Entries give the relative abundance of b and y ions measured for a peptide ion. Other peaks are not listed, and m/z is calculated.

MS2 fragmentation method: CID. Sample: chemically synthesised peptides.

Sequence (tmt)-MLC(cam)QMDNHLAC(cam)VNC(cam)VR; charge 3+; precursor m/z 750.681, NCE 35
274.187 2 y2+
361.211 3 b1+
434.218 2 y3+
474.295 4 b2+
548.261 11 y4+
564.774 9 y9++
621.795 24 y10++
630.280 80 b8++
634.325 4 b3+
647.329 9 y5+
679.309 4 y11++
686.822 38 b9++
722.341 33 b10++
762.384 6 b4+
802.356 10 b11++
807.360 33 y6+
851.890 5 b12++
878.397 100 y7+
888.873 2 y14++
893.424 6 b5+
908.912 4 b13++
945.416 6 y15++
988.927 3 b14++
991.481 41 y8+
1008.451 30 b6+
1038.461 8 b15++
1122.494 22 b7+
1128.540 3 y9+
1242.583 2 y10+
1259.553 1 b8+

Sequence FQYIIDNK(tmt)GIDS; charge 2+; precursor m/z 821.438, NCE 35
276.134 11 b2+
391.182 2 y4+
439.198 17 b3+
552.282 14 b4+
626.350 17 b8++
654.861 23 b9++
665.366 14 b5+
683.874 24 y10++
711.403 65 b10++
747.904 7 y11++
748.440 15 y5+
768.917 100 b11++
780.393 10 b6+
862.483 19 y6+
894.436 2 b7+
977.510 42 y7+
1090.594 34 y8+
1203.678 13 y9+
1251.693 12 b8+
1308.715 2 b9+
1366.742 12 y10+

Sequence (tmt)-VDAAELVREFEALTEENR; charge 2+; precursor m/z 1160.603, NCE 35
418.204 4 y3+
444.266 8 b2+
515.303 5 b3+
547.247 3 y4+
586.340 11 b4+
648.295 3 y5+
697.339 1 y11++
715.382 8 b5+
744.898 3 b11++
761.379 3 y6+
780.417 4 b12++
803.415 8 y13++
828.466 8 b6+
832.416 20 y7+
836.959 4 b13++
867.936 1 y14++
887.483 3 b14++
903.455 3 y15++
927.535 7 b7+
938.974 100 y16++
952.004 4 b15++
961.458 4 y8+
996.487 7 y17++
1016.525 5 b16++
1073.547 13 b17++
1083.636 8 b8+
1108.527 11 y9+
1212.679 5 b9+
1237.570 7 y10+
1359.747 3 b10+
1393.671 3 y11+
1488.790 13 b11+
1559.827 3 b12+
1605.823 3 y13+
1672.911 3 b13+
1876.940 3 y16+
1903.001 5 b15+

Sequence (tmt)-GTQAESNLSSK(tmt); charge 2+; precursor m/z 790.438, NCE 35
287.192 6 b1+
376.276 46 y1+
388.239 23 b2+
389.237 2 y5++
432.753 6 y6++
463.308 31 y2+
516.298 38 b3+
532.793 10 y8++
550.340 100 y3+
587.335 38 b4+
647.346 10 y10++
663.424 38 y4+
716.378 81 b5+
777.467 42 y5+
803.410 15 b6+
864.499 92 y6+
917.453 44 b7+
993.541 35 y7+
1030.537 50 b8+
1064.578 46 y8+
1117.569 27 b9+
1192.637 19 y9+
1204.601 19 b10+
1293.685 10 y10+

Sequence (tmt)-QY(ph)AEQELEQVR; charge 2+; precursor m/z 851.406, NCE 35
274.187 5 y2+
358.229 28 b1+
402.246 43 y3+
515.762 3 y8++
531.289 31 y4+
601.258 30 b2+
644.373 100 y5+
672.296 29 b3+
672.795 8 y10++
773.415 63 y6+
801.338 100 b4+
901.474 67 y7+
929.397 48 b5+
1030.516 35 y8+
1058.439 93 b6+
1101.553 33 y9+
1171.523 50 b7+
1300.566 62 b8+
1344.583 34 y10+
1428.625 23 b9+
1527.693 35 b10+

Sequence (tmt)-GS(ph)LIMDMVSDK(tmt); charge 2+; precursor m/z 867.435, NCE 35
287.192 9 b1+
376.276 100 y1+
454.190 10 b2+
462.239 3 y6++
491.303 19 y2+
567.274 5 b3+
578.335 28 y3+
584.301 5 y8++
640.843 7 y9++
677.403 23 y4+
680.358 64 b4+
724.342 28 y10++
808.444 97 y5+
811.399 73 b5+
923.471 27 y6+
926.426 49 b6+
1054.511 46 y7+
1057.466 11 b7+
1156.535 14 b8+
1167.595 23 y8+
1243.567 6 b9+
1280.679 36 y9+
1358.594 34 b10+
1447.677 1 y10+

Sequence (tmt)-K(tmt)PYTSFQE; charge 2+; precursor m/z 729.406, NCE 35
276.119 8 y2+
423.187 3 y3+
474.800 24 b4++
510.219 3 y4+
518.316 49 b5++
587.428 100 b1+
591.850 67 b6++
611.267 3 y5+
684.481 3 b2+
774.330 1 y6+
847.544 7 b3+
871.383 26 y7+
948.592 5 b4+
1035.624 5 b5+
1182.692 6 b6+

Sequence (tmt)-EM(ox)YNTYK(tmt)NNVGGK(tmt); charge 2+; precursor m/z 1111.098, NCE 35
376.276 6 y1+
433.297 11 y2+
490.319 39 y3+
589.387 6 y4+
669.312 11 b3+
702.865 6 b7++
703.430 31 y5+
719.925 19 y9++
759.887 3 b8++
776.946 8 y10++
783.354 8 b4+
817.473 39 y6+
858.478 11 y11++
866.442 19 b10++
884.402 8 b5+
894.953 6 b11++
923.464 14 b12++
931.995 22 y12++
1047.465 100 b6+
1174.731 28 y7+
1337.794 25 y8+
1404.723 25 b7+
1438.842 19 y9+
1518.766 17 b8+
1552.885 8 y10+
1632.809 8 b9+
1715.948 8 y11+
1731.878 25 b10+
1845.921 8 b12+
1862.984 8 y12+

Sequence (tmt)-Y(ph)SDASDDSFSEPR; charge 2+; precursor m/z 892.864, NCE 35
272.172 27 y2+
401.214 3 y3+
473.200 8 b1+
488.246 6 y4+
560.232 4 b2+
635.315 6 y5+
656.768 3 y12++
675.259 87 b3+
722.347 100 y6+
746.296 10 b4+
833.328 3 b5+
837.374 55 y7+
948.355 56 b6+
952.401 6 y8+
1039.433 8 y9+
1063.382 93 b7+
1110.470 76 y10+
1150.414 3 b8+
1225.497 4 y11+
1297.482 2 b9+
1312.529 7 y12+
1384.514 1 b10+
1513.557 25 b11+
1610.610 3 b12+

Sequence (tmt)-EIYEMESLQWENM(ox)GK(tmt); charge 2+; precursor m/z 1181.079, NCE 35
359.213 12 b1+
433.297 12 y2+
472.297 38 b2+
635.360 38 b3+
694.376 25 y4+
764.403 75 b4+
823.418 25 y5+
895.443 50 b5+
945.434 62 y13++
1009.497 50 y6+
1024.486 100 b6+
1111.518 50 b7+
1137.556 38 y7+
1224.602 38 b8+
1250.640 12 y8+
1337.672 38 y9+
1352.661 88 b9+
1466.715 25 y10+
1538.740 25 b10+
1597.755 25 y11+
1667.782 38 b11+

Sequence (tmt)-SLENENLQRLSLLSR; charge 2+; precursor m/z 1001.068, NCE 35
317.202 6 b1+
375.235 3 y3+
430.286 15 b2+
486.801 3 y8++
488.319 12 y4+
543.343 9 y9++
559.329 45 b3+
575.351 15 y5+
600.365 12 y10++
657.354 24 b9++
664.886 9 y11++
673.372 39 b4+
688.435 27 y6+
713.896 18 b10++
721.907 100 y12++
757.412 33 b11++
786.429 6 y13++
802.414 76 b5+
813.954 45 b12++
842.971 15 y14++
844.536 12 y7+
870.496 88 b13++
914.012 76 b14++
916.457 36 b6+
972.595 42 y8+
1029.541 24 b7+
1085.679 9 y9+
1157.600 27 b8+
1199.722 36 y10+
1313.701 18 b9+
1328.765 6 y11+
1426.785 9 b10+
1442.807 15 y12+
1513.817 6 b11+
1626.901 9 b12+
1739.985 12 b13+
1827.017 27 b14+

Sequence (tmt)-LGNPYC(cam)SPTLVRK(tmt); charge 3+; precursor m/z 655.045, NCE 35
188.642 1 y1++
316.226 4 y3++
343.254 25 b1+
372.768 6 y4++
376.276 29 y1+
400.276 15 b2+
471.819 15 y6++
514.319 100 b3+
515.335 60 y7++
532.377 7 y2+
595.350 19 y8++
611.371 9 b4+
631.445 4 y3+
676.882 9 y9++
744.529 3 y4+
774.435 28 b5+
782.429 3 y11++
845.577 3 y5+
934.465 18 b6+
942.630 19 y6+
1021.497 22 b7+
1029.662 13 y7+
1189.693 9 y8+
1219.598 4 b9+
1332.682 1 b10+
1431.750 3 b11+
1449.809 6 y10+